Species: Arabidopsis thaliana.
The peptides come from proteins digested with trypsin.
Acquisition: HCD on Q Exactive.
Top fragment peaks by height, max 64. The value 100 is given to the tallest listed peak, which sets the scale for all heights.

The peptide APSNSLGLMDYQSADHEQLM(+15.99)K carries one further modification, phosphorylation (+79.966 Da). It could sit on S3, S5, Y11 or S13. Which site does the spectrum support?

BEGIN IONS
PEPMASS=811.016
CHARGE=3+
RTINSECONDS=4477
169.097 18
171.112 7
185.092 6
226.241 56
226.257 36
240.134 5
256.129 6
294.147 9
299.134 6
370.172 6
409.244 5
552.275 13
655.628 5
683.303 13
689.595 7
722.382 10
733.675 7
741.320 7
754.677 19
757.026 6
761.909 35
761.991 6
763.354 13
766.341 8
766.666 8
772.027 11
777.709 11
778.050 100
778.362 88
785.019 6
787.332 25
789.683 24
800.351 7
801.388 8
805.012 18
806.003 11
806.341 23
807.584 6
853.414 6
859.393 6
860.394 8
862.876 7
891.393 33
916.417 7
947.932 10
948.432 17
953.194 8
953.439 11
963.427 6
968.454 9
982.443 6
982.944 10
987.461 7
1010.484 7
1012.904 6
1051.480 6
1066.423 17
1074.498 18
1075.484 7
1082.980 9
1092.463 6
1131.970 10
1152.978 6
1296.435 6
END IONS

What is seen for b3 at 256.129 and b4 at 370.172 fits S5 and does not fit S3. Checked against y13++ at 806.341, y15++ at 891.393 and b10 at 1066.423: S5 fits, no fit for Y11. S5 accounts for y13++ at 806.341, y15++ at 891.393 and y9 at 1074.498, which S13 cannot do. site: S5 | peptide: APSNS(+79.97)LGLMDYQSADHEQLM(+15.99)K.

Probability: 98%
Interpreted peaks: 294.147: y2 | 801.388: y6 | 916.417: y7 | 987.461: y8 | 1074.498: y9 | 683.303: y11++ | 806.341: y13++ | 862.876: y14++ | 891.393: y15++ | 947.932: y16++ | 1131.970: y19++ | 787.332: y20+++ | 169.097: b2 | 256.129: b3 | 370.172: b4 | 1066.423: b10 | 1012.904: b18++ | 1010.484: y9-CH4SO | 859.393: y15-CH4SO++ | 982.443: y17-H3PO4++ | 1082.980: y19-H3PO4++ | 552.275: b6-H3PO4 | 722.382: b8-H3PO4 | 853.414: b9-H3PO4 | 968.454: b10-H3PO4 | 778.362: p-H3PO4+++ | 789.683: p-CH4SO+++ | 805.012: p-H2O+++ | 299.134: PSN internal | 948.432: y16++ 13C | 982.944: y17-H3PO4++ 13C